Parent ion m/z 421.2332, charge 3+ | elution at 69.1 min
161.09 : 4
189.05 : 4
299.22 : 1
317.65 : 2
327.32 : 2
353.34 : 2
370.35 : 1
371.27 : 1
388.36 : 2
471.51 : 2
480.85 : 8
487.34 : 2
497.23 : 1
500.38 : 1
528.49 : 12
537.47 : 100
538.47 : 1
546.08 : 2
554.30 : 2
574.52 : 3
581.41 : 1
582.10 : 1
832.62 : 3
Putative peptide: GMIKEESVQIK [99%]
Chemical formula: C54H96N14O18S; From protein: Microtubule-associated protein (MAP2, F1MEW3); Protein's organism: Bos taurus; Observed mass: 1260.678 Da; Stretches of unproven order: G1-M2, V8-K11
Identified fragments: [(487.34, "y4"), (574.52, "y5"), (832.62, "y7"), (480.85, "y8^2"), (537.47, "y9^2"), (189.05, "b2"), (528.49, "y9-18^2"), (161.09, "a2")]

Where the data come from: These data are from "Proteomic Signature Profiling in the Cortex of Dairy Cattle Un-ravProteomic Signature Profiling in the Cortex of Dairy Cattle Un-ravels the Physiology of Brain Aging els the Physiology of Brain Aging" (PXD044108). Biological source: Bos taurus. Conditions of this sample: material: brain cortex; health: healthy; treatment: adult (7-12 years). For digestion, trypsin was used. MS instrument: LTQ Orbitrap | fragmentation: CID. MS2 resolution: low (0.5 m/z tolerance).